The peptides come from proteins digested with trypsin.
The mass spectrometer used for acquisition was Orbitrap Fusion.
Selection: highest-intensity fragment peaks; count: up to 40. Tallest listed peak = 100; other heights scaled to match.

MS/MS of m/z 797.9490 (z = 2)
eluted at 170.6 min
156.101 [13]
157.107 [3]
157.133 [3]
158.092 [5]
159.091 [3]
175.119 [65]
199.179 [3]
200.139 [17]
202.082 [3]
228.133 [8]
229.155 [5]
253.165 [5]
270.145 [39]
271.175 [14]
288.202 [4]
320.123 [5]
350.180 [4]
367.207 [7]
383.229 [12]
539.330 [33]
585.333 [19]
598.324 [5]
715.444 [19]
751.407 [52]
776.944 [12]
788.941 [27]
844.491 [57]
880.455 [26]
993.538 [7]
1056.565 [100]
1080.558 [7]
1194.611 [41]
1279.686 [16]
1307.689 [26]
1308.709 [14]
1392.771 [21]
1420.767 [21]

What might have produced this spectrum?
[Acetyl]-INIRPDEISNIIR [99%]

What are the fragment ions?
b1 = 156.10; y1-18 = 157.11; y1-17 = 158.09; y1 = 175.12; internal NI-28 = 200.14; internal SN = 202.08; internal NI = 228.13; b2 = 270.15; y2-17 = 271.18; y2 = 288.20; b6-18(2+) = 367.21; b3 = 383.23; b4 = 539.33; y5-17 = 585.33; y10-17(2+) = 598.32; y6 = 715.44; b6 = 751.41; p-18(2+) = 788.94; y7 = 844.49; b7 = 880.46; b8 = 993.54; y9 = 1056.57; b9 = 1080.56; b10 = 1194.61; b11 = 1307.69; y11-17 = 1308.71; b12 = 1420.77

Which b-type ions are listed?
b1, b2, b3, b4, b6, b7, b8, b9, b10, b11 and b12.

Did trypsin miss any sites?
There are none.